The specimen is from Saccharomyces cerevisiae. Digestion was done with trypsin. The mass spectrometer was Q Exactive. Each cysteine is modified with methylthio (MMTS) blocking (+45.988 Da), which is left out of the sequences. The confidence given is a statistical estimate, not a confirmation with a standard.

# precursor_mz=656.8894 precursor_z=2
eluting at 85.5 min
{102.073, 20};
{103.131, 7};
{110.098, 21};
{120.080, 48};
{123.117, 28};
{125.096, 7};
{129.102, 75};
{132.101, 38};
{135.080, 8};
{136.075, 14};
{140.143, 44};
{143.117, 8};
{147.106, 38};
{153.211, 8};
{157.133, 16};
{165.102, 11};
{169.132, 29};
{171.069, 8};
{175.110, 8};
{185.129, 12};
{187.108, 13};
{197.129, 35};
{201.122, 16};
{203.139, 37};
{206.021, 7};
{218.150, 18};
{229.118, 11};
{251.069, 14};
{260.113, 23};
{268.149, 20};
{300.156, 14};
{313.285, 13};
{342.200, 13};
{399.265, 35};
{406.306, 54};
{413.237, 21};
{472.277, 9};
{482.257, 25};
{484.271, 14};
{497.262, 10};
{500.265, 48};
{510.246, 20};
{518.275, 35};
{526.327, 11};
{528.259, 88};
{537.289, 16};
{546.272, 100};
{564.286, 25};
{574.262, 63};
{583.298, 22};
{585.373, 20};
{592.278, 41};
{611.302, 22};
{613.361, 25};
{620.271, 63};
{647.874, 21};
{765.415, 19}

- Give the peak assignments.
  132.101  y(1)+ +L
203.139  y(2)+ +A
399.265  y(4)+ +PV
229.118  b(2)+ +LD
342.200  b(3)+ +I
413.237  b(4)+ +A
526.327  b(5)+ +L
613.361  b(6)+ +S
185.129  y(2)-H2O+
201.122  a(2)+
647.874  precursor-H2O++

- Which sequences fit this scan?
  LDIALSTSLPVAL 99%

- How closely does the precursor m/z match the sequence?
  From the calculated m/z, 656.8898, an error of -0.5 ppm follows.

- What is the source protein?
  ATP phosphoribosyltransferase (HIS1, P00498), residues 42 to 54.